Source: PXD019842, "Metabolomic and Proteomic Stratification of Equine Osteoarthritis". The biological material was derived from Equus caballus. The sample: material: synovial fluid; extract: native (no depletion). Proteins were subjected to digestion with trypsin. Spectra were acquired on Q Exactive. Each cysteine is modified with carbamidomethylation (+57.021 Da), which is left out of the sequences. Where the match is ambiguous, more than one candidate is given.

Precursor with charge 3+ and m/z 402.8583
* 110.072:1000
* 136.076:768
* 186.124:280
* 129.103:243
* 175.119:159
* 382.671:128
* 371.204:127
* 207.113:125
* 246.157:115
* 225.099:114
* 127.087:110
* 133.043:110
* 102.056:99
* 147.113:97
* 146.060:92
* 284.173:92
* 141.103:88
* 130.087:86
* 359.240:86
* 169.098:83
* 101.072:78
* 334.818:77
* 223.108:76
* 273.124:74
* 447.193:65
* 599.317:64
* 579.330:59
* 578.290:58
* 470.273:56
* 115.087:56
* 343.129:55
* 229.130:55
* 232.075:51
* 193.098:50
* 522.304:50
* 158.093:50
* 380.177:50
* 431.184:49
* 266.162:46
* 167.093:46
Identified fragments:
110.072 H immonium
136.076 Y immonium
186.124 a2
129.103 y1-H2O
371.204 y3
225.099 internal SH
133.043 C(cam) immonium
102.056 E immonium
147.113 y1
284.173 y2
130.087 y1-NH3
599.317 y5
470.273 y4
232.075 internal AC
380.177 y6++
266.162 y2-H2O
Hits:
1) NVYACEVSHK (probable)
Calculated monoisotopic mass: 1205.5499 Da
Intensity explained: 64%
Bond coverage: 6 of 9
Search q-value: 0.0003
Specificity: one end was not made by the enzyme
Order not shown by the fragments: N1-A4